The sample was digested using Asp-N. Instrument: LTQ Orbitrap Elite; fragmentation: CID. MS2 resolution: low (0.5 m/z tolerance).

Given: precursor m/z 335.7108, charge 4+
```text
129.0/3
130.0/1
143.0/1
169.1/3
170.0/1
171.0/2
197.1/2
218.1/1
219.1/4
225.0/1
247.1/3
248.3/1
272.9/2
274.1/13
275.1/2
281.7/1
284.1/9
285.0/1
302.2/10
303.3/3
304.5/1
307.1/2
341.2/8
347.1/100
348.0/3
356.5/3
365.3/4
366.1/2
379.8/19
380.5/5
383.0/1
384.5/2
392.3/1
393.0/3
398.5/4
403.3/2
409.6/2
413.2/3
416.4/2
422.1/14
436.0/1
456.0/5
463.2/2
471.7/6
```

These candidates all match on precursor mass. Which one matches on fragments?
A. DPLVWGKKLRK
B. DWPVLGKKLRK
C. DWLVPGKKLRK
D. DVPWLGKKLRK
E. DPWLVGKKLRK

Answer: B (DWPVLGKKLRK).

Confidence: 99%
Assigned peaks: 347.1 is y9+++, 422.1 is y7++, 274.1 is a2+, 302.2 is b2+, 284.1 is b2-H2O+, 365.3 is y6++